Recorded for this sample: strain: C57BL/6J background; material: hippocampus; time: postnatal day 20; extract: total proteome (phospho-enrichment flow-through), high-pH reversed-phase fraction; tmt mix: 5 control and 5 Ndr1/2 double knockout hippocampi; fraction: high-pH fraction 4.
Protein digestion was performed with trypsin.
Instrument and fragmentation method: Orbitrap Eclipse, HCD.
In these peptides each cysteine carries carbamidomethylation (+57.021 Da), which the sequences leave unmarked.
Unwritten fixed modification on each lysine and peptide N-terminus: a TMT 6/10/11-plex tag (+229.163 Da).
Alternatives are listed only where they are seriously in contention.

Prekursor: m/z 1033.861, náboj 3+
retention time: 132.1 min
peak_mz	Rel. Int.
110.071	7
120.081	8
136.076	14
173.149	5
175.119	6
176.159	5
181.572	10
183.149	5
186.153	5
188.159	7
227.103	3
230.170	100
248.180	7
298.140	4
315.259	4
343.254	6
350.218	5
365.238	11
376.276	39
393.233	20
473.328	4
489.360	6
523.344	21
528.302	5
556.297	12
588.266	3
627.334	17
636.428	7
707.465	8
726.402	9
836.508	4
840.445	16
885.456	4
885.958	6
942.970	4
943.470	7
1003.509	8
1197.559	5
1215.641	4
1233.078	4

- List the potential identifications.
  YYAVNYPLRDGIDDESYEAIFK (confidence 99%)

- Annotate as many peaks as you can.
  120.081 is imm. F, 136.076 is imm. Y, 230.170 is tag ion, 365.238 is a1, 376.276 is y1, 393.233 is b1, 523.344 is y2, 528.302 is a2, 556.297 is b2, 627.334 is b3, 636.428 is y3, 707.465 is y4, 726.402 is b4, 836.508 is y5, 840.445 is b5, 885.456 is b13^2, 885.958 is b13^2 13C, 942.970 is b14^2, 943.470 is b14^2 13C, 1003.509 is b6, 1215.641 is y8

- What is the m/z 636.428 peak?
  The ion observed at m/z 636.428 is y3. It represents the last 3 residues (IFK), charge 1+.

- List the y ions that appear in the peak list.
  y1, y2, y3, y4, y5 and y8.

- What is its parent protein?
  Histone deacetylase 1 (Hdac1, O09106), residues 221 to 242.